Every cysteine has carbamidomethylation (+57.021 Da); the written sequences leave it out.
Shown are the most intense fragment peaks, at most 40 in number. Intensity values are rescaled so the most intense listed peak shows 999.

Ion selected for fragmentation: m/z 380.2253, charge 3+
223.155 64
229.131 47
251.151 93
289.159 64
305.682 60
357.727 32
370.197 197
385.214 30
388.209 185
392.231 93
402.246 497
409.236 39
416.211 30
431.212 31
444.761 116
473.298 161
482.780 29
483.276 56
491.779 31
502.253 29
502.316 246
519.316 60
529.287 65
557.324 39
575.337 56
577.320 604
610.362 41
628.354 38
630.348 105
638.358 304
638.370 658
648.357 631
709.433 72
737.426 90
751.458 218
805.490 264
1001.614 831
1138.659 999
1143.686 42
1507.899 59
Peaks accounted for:
- a2, 223.155
- b2, 251.151
- y3, 289.159
- b3-H2O, 370.197
- y4-NH3, 385.214
- b3, 388.209
- y4, 402.246
- y8++, 444.761
- b9++, 482.780
- b4-H2O, 483.276
- a5, 610.362
- b5, 638.358
- y6, 638.370
- b6, 737.426
- y7, 751.458
- y9, 1001.614
- prec, 1138.659
Shortlist:
1. HIHLHVLGGR, uncertain, 50%
2. HLHIHVLGGR, uncertain, 50%
The sequence fits with Ile and with Leu.
Neutral mass: 1137.654 Da

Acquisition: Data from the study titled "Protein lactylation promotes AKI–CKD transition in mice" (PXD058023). The material is from Mus musculus. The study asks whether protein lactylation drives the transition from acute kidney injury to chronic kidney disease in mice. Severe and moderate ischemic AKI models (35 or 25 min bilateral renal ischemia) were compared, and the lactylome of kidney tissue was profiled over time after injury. The sample: material: kidney. Enzymatic digestion was performed using trypsin. Note that the instrument was timsTOF Pro. Processing: isotope clusters collapsed and converted to charge 1; other peaks left as measured.